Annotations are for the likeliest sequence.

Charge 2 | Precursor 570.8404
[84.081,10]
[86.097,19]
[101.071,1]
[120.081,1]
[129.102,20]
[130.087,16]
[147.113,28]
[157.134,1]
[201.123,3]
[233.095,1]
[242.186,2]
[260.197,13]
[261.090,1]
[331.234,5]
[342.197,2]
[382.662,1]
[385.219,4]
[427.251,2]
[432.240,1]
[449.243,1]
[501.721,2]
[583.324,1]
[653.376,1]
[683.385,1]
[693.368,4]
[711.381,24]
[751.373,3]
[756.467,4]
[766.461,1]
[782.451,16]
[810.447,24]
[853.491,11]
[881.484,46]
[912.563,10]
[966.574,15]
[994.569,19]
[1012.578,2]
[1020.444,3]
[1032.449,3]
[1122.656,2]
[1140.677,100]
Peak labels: 147.11: y1+, 260.20: y2+, 331.23: y3+, 756.47: y7+, 912.56: y8+, 385.22: b3+, 583.32: b5+, 711.38: b6+, 810.45: b7+, 881.48: b8+, 994.57: b9+, 129.10: y1-H2O+, 130.09: y1-NH3+, 242.19: y2-H2O+, 693.37: b6-H2O+, 432.24: b8-H2O++, 201.12: a2+, 683.39: a6+, 782.45: a7+, 853.49: a8+, 966.57: a9+, 1140.68: precursor+, 84.08: imm. K-NH3, 86.10: imm. L/I, 101.07: imm. Q
Call: LDRPTQVALK
Confidence: likely, 65%
Other possibilities: LDRPTQVAIK - long shot, 35%
Measured neutral mass: 1139.666 Da

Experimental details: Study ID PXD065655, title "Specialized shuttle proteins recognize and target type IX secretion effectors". The sample derives from Flavobacterium johnsoniae. Conditions of this sample: strain: CJ1827 (streptomycin-resistant derivative of ATCC 17061); material: cell lysate; medium: Casitone Yeast Extract (CYE); extract: anti-GFP co-immunoprecipitation after DSSO cross-linking. The protease here was trypsin. The spectra were recorded on Q Exactive Plus. The peak lists were processed by MaxQuant, which moves fragments of known charge to their 1+ m/z.